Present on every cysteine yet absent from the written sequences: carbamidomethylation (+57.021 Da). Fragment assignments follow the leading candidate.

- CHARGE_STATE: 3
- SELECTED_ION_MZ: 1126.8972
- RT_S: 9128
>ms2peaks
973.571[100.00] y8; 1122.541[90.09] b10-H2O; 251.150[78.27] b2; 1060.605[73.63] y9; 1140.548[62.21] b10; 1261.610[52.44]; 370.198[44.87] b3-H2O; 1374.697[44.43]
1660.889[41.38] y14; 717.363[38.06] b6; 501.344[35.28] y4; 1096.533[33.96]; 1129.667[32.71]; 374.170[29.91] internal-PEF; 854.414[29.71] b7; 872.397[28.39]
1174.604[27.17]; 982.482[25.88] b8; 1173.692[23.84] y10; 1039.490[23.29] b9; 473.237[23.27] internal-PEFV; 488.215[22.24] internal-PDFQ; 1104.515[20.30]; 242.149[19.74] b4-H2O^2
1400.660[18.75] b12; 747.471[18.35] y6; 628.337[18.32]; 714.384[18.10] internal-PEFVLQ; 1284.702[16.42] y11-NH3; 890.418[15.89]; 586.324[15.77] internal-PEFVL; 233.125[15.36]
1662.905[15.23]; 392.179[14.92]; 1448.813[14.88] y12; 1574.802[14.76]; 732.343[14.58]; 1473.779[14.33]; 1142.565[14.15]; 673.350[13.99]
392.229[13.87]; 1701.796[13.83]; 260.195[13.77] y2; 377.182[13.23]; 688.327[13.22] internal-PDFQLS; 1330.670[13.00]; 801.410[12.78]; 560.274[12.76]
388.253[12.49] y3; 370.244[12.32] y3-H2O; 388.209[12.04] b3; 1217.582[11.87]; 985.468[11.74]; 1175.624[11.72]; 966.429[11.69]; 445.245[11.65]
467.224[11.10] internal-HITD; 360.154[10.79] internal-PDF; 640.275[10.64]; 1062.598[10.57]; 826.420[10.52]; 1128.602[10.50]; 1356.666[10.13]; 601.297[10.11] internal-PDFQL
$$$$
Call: HLHITDHQGTPYGSSSPDFQLSPEFVLQLK - very strong
Calculated mass: 3377.6681 Da
Precursor error: +0.5 ppm
Intensity explained: 62%
Backbone bonds with an ion: 17 of 29
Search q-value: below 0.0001
Species: Schistosoma mansoni
Stretches of unproven order: H1-L2, I4-D6, P11-Y12, G13-S16, P17-D18, F19-Q20, P23-E24, F25-V26, L29-K30

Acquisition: This one is from Schistosoma mansoni. Recorded for this sample: material: male posterior third (back end); time: adult, 45 days after mouse infection; sex: male. Enzyme: trypsin.